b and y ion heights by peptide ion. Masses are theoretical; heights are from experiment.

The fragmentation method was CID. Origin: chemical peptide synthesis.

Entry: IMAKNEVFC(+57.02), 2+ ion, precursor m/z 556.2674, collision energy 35
(867.403;10000) <y7>, (786.418;8398) <b7>, (326.117;8301) <y2>, (933.486;6802) <b8>
(179.048;2900) <y1>, (245.132;2000) <b2>, (499.725;1200) <y8²⁺>, (796.366;1100) <y6>
(687.349;900) <b6>, (425.185;800) <y3>, (998.443;800) <y8>, (316.169;500) <b3>
(444.264;400) <b4>, (467.247;400) <b8²⁺>, (668.271;300) <y5>, (393.713;200) <b7²⁺>
(434.205;100) <y7²⁺>

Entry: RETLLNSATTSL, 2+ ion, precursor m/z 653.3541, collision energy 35
(579.298;10000) <y6>, (587.807;3401) <b11²⁺>, (885.479;2700) <b8>, (986.527;2500) <b9>
(1087.574;2300) <b10>, (613.367;2100) <b5>, (727.410;1600) <b6>, (421.229;1400) <y4>
(693.341;1100) <y7>, (219.134;1000) <y2>, (493.767;1000) <b9²⁺>, (320.182;900) <y3>
(500.283;900) <b4>, (806.425;700) <y8>, (544.291;600) <b10²⁺>, (814.442;600) <b7>
(492.266;400) <y5>, (387.199;300) <b3>, (443.243;200) <b8²⁺>, (919.509;200) <y9>
(1020.557;200) <y10>, (286.151;100) <b2>, (407.725;100) <b7²⁺>, (1174.606;100) <b11>

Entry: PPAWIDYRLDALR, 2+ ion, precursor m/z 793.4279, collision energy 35
(680.340;10000) <b6>, (1227.616;7300) <b10>, (906.516;7202) <y7>, (359.240;5098) <y3>
(696.375;4299) <y11²⁺>, (744.902;2800) <y12²⁺>, (1411.737;1700) <b12>, (706.372;1300) <b12²⁺>
(1021.543;900) <y8>, (453.761;800) <y7²⁺>, (565.313;800) <b5>, (452.229;700) <b4>
(660.857;700) <y10²⁺>, (743.452;700) <y6>, (587.351;600) <y5>, (649.830;500) <b11²⁺>
(1112.589;500) <b9>, (474.267;400) <y4>, (500.256;300) <b8²⁺>, (567.817;300) <y9²⁺>
(614.311;300) <b10²⁺>, (999.505;300) <b8>, (1134.627;300) <y9>, (288.203;200) <y2>
(556.798;200) <b9²⁺>, (843.404;200) <b7>, (1298.653;200) <b11>, (1320.706;200) <y10>
(266.150;100) <b3>, (511.275;100) <y8²⁺>, (1391.743;100) <y11>

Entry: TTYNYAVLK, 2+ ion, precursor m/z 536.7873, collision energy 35
(870.472;10000) <y7>, (203.103;2500) <b2>, (707.409;2031) <y6>, (435.740;1562) <y7²⁺>
(430.302;1094) <y4>, (260.197;938) <y2>, (926.462;938) <b8>, (486.263;781) <y8²⁺>
(593.366;781) <y5>, (714.309;625) <b6>, (813.378;625) <b7>, (359.265;469) <y3>
(366.166;156) <b3>, (480.209;156) <b4>, (971.520;156) <y8>

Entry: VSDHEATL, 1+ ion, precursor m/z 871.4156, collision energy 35
(740.321;10000) <b7>, (639.273;8198) <b6>, (568.236;5898) <b5>, (439.194;2300) <b4>
(570.288;1500) <y5>, (685.315;800) <y6>, (433.229;100) <y4>

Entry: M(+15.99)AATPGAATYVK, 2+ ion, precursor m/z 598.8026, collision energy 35
(806.441;10000) <y8>, (907.488;4700) <y9>, (391.165;3201) <b4>, (978.525;1899) <y10>
(219.080;1700) <b2>, (290.117;1400) <b3>, (581.329;600) <y5>, (709.388;300) <y7>
(1050.492;300) <b11>, (403.724;200) <y8²⁺>, (409.245;200) <y3>, (510.292;200) <y4>
(788.361;200) <b9>, (1049.563;200) <y11>, (616.276;100) <b7>, (951.424;100) <b10>

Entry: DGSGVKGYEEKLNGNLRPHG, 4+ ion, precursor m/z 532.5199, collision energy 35
(489.267;10000) <y9²⁺>, (623.331;8477) <y17³⁺>, (652.341;7827) <y18³⁺>, (571.301;5000) <y15³⁺>
(412.227;4348) <y11³⁺>, (617.836;3914) <y11²⁺>, (509.595;3696) <y13³⁺>, (792.400;2610) <y14²⁺>
(432.725;1957) <y8²⁺>, (671.348;1957) <y19³⁺>, (553.315;1740) <y10²⁺>, (893.400;1740) <b9>
(466.252;1522) <y4>, (604.323;1522) <y16³⁺>, (369.212;1305) <y10³⁺>, (684.680;1305) <b19³⁺>
(579.336;1087) <y5>, (606.643;1087) <b17³⁺>, (638.994;1087) <b18³⁺>, (375.704;870) <y7²⁺>
(682.357;870) <y12²⁺>, (750.401;870) <y7>, (416.178;652) <b5>, (459.893;652) <b13³⁺>
(511.725;652) <b10²⁺>, (516.914;652) <b15³⁺>, (601.294;652) <b7>, (632.314;652) <b12²⁺>
(764.357;652) <b8>, (173.056;435) <b2>, (310.151;435) <y3>, (455.241;435) <y12³⁺>
(544.273;435) <b6>, (554.609;435) <b16³⁺>, (693.379;435) <y6>, (717.847;435) <b14²⁺>
(763.889;435) <y13²⁺>, (774.868;435) <b15²⁺>, (864.443;435) <y8>, (1022.443;435) <b10>
(231.798;217) <y6³⁺>, (260.088;217) <b3>, (317.109;217) <b4>, (347.193;217) <y6²⁺>

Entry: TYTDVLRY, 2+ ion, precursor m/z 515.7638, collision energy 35
(766.409;10000) <y6>, (265.118;3301) <b2>, (425.227;2500) <b7²⁺>, (849.446;2400) <b7>
(451.266;2200) <y3>, (665.362;1500) <y5>, (338.182;1300) <y2>, (182.081;1100) <y1>
(580.261;900) <b5>, (366.166;700) <b3>, (550.335;700) <y4>, (481.193;500) <b4>
(693.345;500) <b6>, (383.708;400) <y6²⁺>, (465.240;200) <y7²⁺>

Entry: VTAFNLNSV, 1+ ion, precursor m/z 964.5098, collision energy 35
(847.431;10000) <b8>, (760.399;9800) <b7>, (646.356;8599) <b6>, (764.394;3701) <y7>
(693.357;3501) <y6>, (546.288;2300) <y5>, (533.272;2200) <b5>, (865.441;800) <y8>
(419.229;300) <b4>, (432.245;300) <y4>, (319.161;100) <y3>

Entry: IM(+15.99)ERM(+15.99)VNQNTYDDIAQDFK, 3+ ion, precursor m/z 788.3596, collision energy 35
(951.442;10000) <y8>, (608.304;9497) <y5>, (625.287;8887) <b10²⁺>, (1114.505;8584) <y9>
(574.763;5454) <b9²⁺>, (878.387;3940) <b14²⁺>, (906.417;3738) <b7>, (836.415;3635) <y7>
(1215.553;3635) <y10>, (517.742;3030) <b8²⁺>, (537.267;2930) <y4>, (764.332;2930) <b12²⁺>
(821.845;2930) <b13²⁺>, (706.818;2827) <b11²⁺>, (913.906;2827) <b15²⁺>, (977.935;2827) <b16²⁺>
(1035.449;2827) <b17²⁺>, (1034.476;2424) <b8>, (721.388;2323) <y6>, (409.208;2222) <y3>
(693.306;2020) <b5>, (1108.983;1919) <b18²⁺>, (294.181;1818) <y2>, (729.331;1718) <y12²⁺>
(1329.596;1515) <y11>, (665.302;1414) <y11²⁺>, (1148.519;1111) <b9>, (453.712;1010) <b7²⁺>
(792.374;909) <b6>, (987.455;707) <y16²⁺>, (396.691;505) <b6²⁺>, (1051.976;505) <y17²⁺>
(546.270;404) <b4>, (1249.566;404) <b10>, (261.127;303) <b2>, (390.169;303) <b3>
(476.225;303) <y8²⁺>, (557.756;303) <y9²⁺>, (909.404;303) <y15²⁺>, (361.198;202) <y6²⁺>
(418.711;202) <y7²⁺>, (1125.494;202) <y18²⁺>